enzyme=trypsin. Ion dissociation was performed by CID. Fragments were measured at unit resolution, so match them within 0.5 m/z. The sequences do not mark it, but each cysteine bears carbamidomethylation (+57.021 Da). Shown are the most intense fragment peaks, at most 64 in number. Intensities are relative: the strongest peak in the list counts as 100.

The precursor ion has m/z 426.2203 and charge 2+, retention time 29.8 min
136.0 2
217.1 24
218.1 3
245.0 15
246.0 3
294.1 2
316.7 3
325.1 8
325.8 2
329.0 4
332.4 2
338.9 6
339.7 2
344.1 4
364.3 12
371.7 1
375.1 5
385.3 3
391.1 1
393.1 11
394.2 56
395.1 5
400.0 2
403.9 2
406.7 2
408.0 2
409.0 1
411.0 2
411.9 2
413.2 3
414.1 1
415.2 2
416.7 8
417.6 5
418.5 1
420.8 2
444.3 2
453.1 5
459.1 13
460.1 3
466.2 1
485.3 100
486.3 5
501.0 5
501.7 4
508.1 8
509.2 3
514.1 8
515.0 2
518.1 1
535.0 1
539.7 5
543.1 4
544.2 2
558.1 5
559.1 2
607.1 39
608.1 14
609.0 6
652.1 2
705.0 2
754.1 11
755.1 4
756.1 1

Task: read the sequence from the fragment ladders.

Charge 2+ and m/z 426.2203 put the neutral mass of the precursor at 850.426 Da.

y series, reading in from the C-terminus, initial value water plus a proton (19.018):
y 393.1: +374.1 = a gap, not read here
y 508.1: +115.0 = D
y 607.1: +99.0 = V
y 754.1: +147.0 = F
From the final y ion to the full peptide (MH+): 97.3 = P

b fragments, read from the N-terminus, starting with one proton (1.007):
b2 245.0: +244.0 = perhaps D + E, or F + P, or L/I + M, or M(+15.99) + P (order unknown)
b3 344.1: +99.1 = V
b4 459.1: +115.0 = D
b5 558.1: +99.0 = V
Going from the last b ion to the whole peptide (MH+ minus water): 275.3 = perhaps C(+57.02) + D, or F + K/Q, or K/Q + M(+15.99) (order unknown)

Result: PFVDV[275.3], incomplete where a mass is shown.

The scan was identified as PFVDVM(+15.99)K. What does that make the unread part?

275.3 = M(+15.99)K (calculated 275.130)
Calculated mass 850.426 Da; observed 850.426 Da.

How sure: 99%
Fragment matches:
ion	m/z
y5	607.1
a2	217.1
b2	245.0
y5 iso1	608.1
b4	459.1
y6	754.1
y3	393.1
y4	508.1
y3-H2O	375.1
b5	558.1
y6 iso1	755.1
b3	344.1
b4 iso1	460.1
y4 iso1	509.2
b5 iso1	559.1